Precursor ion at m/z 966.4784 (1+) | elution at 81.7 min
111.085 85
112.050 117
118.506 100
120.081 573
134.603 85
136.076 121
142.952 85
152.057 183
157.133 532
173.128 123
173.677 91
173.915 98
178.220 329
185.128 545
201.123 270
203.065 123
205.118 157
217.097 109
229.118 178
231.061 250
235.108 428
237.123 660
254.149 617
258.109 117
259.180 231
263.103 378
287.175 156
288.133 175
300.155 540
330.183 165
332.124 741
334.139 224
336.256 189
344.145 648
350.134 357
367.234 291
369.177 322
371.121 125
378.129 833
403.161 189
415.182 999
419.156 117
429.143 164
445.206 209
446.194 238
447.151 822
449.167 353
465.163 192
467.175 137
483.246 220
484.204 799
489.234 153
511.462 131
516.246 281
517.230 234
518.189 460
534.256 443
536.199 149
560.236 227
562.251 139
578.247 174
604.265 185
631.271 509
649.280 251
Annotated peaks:
120.081 → F immonium
157.133 → a2
185.128 → b2
205.118 → y2
300.155 → b3
332.124 → int(DFS-H2O)
344.145 → int(LDD)
350.134 → int(DFS)
378.129 → int(DDF)
415.182 → b4
465.163 → int(DDFS)
534.256 → a5
562.251 → b5
631.271 → b6-H2O
649.280 → b6
Best candidate: ALDDFSISV
Assignment confidence: firm, 99%
Mods: none
Explained intensity: 39%
Cleavages seen: 6 of 8
Measured neutral mass: 965.471 Da
Residues whose order the peaks leave open: A1-L2, S8-V9

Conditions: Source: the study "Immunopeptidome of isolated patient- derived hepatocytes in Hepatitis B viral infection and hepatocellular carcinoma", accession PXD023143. The origin of the sample is Homo sapiens. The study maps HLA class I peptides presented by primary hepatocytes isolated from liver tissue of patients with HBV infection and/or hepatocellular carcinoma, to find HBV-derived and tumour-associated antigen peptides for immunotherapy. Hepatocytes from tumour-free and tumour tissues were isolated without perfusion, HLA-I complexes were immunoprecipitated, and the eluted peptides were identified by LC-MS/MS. The sample: extract: HLA-I bound peptides (immunoprecipitation). Take into account that no protease digestion was applied to these peptides. Mass spectrometer Orbitrap Fusion Lumos, fragmentation HCD.